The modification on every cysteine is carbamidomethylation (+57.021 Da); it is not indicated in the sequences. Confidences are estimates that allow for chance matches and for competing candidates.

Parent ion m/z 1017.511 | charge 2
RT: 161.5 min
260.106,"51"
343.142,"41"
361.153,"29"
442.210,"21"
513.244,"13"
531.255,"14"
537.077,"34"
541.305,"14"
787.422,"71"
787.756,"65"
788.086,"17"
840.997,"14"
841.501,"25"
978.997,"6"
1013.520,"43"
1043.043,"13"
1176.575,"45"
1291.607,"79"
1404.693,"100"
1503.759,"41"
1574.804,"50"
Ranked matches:
* MQTVAVIDYGMGNLHSVAK (prob. 0.99)
Mods: none
Chemical formula: C88H144N24O27S2
Theoretical neutral mass: 2033.0074 Da
Matched intensity: 69%
Backbone bonds with an ion: 9 of 18
Protein: Imidazole glycerol phosphate synthase subunit HisH (hisH, Q88R44)
Position in protein: 1-19
Protein's organism: Pseudomonas putida
Neutral mass: 2033.007 Da
Order not shown by the fragments: M1-Q2, G10-L14, H15-K19
Peak annotations: {"y5": 541.305, "y10": 1013.520, "y11": 1176.575, "y12": 1291.607, "y13": 1404.693, "y14": 1503.759, "y15": 1574.804, "b2": 260.106, "b3": 361.153, "b5": 531.255, "b3-H2O": 343.142, "b4-H2O": 442.210, "b5-H2O": 513.244}

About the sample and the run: The analysed material came from Pseudomonas putida KT2440. Experimental condition: strain: PaW85 (KT2440 isogenic); material: whole cells; genotype: wild type; medium: M9 glucose + casamino acids; time: mid-log phase. Cleavage enzyme: trypsin. The instrument was LTQ Orbitrap XL.